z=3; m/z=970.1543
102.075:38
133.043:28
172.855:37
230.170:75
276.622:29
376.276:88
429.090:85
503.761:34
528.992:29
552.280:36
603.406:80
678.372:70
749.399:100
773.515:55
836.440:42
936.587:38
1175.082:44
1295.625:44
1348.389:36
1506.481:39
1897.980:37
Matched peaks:
- y1, 376.276
- y3, 603.406
- y5, 773.515
- y6, 936.587
- b4, 678.372
- b5, 749.399
- b6, 836.440
- b10, 1295.625
- Imm-C(cam), 133.043
- intact tag, 230.170
Candidate peptides:
1. (tmt)-GDYIASNTDEC(cam)TATLMYAVNLK(tmt) (90%)
Modified residues: a TMT 6/10/11-plex tag on the N-terminus, carbamidomethylation on C11 and a TMT 6/10/11-plex tag on K22; Calculated mass: 2907.4400 Da; Precursor mass error: +0.4 ppm; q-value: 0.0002; Observed mass: 2907.441 Da; Stretches of unproven order: G1-I4, N7-E10, C11-M16, A18-V19, N20-L21

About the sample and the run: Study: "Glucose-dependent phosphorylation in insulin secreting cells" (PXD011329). Source species: Rattus norvegicus. Recorded for this sample: strain: INS-1E; material: cell lysate; medium: Krebs-Ringer bicarbonate HEPES buffer; multiplexed conditions: high glucose 16.7 mM and low glucose 2.5 mM at 5, 30 and 60 min. Enzyme: trypsin. The experiment used LTQ Orbitrap Elite as its mass spectrometer.